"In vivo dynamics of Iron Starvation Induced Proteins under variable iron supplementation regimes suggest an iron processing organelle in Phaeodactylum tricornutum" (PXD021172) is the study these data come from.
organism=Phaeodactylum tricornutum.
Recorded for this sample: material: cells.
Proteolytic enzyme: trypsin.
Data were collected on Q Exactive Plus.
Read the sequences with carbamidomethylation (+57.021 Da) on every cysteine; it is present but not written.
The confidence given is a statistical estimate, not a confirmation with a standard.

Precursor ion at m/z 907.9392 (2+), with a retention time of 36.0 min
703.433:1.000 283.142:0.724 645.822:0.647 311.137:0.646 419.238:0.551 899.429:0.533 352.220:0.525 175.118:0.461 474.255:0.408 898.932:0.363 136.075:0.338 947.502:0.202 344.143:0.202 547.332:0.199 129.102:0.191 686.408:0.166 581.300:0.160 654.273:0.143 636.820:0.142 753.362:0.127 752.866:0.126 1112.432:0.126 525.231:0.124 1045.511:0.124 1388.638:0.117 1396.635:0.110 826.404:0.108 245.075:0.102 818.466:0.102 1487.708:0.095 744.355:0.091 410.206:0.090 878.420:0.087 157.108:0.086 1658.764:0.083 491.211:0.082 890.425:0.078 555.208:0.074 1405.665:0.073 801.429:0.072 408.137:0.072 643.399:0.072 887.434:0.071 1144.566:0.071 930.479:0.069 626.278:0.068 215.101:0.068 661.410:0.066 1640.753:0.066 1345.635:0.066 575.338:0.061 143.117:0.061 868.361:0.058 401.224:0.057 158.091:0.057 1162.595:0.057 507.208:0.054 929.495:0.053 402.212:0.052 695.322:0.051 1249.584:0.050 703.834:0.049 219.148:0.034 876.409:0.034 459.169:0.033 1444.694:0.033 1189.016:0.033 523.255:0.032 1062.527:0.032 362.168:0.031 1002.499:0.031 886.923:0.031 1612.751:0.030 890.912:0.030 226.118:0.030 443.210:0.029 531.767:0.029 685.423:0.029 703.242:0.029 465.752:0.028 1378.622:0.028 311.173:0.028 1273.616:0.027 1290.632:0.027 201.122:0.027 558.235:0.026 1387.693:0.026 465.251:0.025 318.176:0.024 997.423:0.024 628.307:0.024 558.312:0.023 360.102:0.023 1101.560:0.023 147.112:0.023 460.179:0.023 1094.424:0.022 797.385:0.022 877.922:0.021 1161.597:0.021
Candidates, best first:
- YFVDEVDEDKRPFR - high
Mods: none; Elemental formula: C82H119N21O26; Calculated monoisotopic mass: 1813.8635 Da; From protein: Large ribosomal subunit protein uL18 C-terminal eukaryotes domain-containing protein (PTTT1_LOCUS2792, A0A8J9RYD6); Location: 138-151; Protein's organism: Phaeodactylum tricornutum; Residues whose order the peaks leave open: P12-F13
Assignments:
y1	175.12
y3	419.24
y4	575.34
y5	703.43
y6	818.47
y7	947.50
y7 2+	474.26
y8	1062.53
y8 2+	531.77
y9	1161.60
y9 2+	581.30
y10	1290.63
y10 2+	645.82
y11	1405.67
y12 2+	752.87
y13 2+	826.40
b2	311.14
b3	410.21
b4	525.23
b5	654.27
b7	868.36
b9	1112.43
b11	1396.64
b13	1640.75
y1-H2O	157.11
y1-NH3	158.09
y3-H2O	401.22
y3-NH3	402.21
y4-NH3	558.31
y5-NH3	686.41
y6-NH3	801.43
y7-H2O	929.50
y7-NH3	930.48
y7-H2O 2+	465.25
y8-NH3 2+	523.26
y9-NH3	1144.57
y10-NH3	1273.62
y10-H2O 2+	636.82
y11-NH3	1388.64
y12-NH3	1487.71
y12-NH3 2+	744.36
b9-H2O	1094.42
b11-H2O	1378.62
a2	283.14
a5	626.28
a13	1612.75
parent-H2O 2+	898.93
parent-NH3 2+	899.43
internal VD	215.10
internal DE	245.08
internal VDE	344.14
internal DED	360.10
internal FVD	362.17
internal VDEV	443.21
internal DEVD	459.17
internal FVDE	491.21
imm(Y)	136.08
y7-H2O 2+ isotope	465.75
y12 2+ isotope	753.36